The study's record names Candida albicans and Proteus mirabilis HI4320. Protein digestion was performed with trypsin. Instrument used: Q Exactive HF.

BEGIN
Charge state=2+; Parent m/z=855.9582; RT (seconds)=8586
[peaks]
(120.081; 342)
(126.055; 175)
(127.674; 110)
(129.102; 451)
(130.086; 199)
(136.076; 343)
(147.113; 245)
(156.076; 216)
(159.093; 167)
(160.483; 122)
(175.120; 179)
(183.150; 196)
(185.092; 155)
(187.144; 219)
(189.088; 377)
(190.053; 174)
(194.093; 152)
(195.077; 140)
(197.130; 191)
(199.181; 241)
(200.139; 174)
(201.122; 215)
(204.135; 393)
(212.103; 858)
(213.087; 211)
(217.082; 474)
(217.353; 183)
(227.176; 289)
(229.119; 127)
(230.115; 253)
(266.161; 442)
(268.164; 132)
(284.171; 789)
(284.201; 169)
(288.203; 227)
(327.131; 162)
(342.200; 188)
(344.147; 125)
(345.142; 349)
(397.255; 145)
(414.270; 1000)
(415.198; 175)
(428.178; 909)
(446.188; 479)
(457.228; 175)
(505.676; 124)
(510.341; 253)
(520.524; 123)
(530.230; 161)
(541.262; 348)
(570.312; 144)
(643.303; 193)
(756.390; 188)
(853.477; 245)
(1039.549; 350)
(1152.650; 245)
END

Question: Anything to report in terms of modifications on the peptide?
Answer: No, none.

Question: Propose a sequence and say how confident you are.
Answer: SEQTIIWDLDLIHK (confident)

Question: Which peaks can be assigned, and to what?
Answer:
b4-H2O+ 428.178
y2+ 284.171
b4+ 446.188
b2+ 217.082
y1-H2O+ 129.102
y2-H2O+ 266.161
a2+ 189.088
y8+ 1039.549
b3+ 345.142
b5-H2O+ 541.262
y4+ 510.341
y1+ 147.113
y7+ 853.477
y9+ 1152.650
y1-NH3+ 130.086
int(LDL) 342.200
int(IWD) 415.198
int(DLDL) 457.228
immonium W 159.093
b3-H2O+ 327.131
y3+ 397.255
int(DLD) 344.147

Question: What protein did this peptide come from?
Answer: Coproporphyrinogen-III oxidase (hemN, B4EZI7, Proteus mirabilis), residues 2 to 15.

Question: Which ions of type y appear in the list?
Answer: y1, y2, y3, y4, y7, y8 and y9.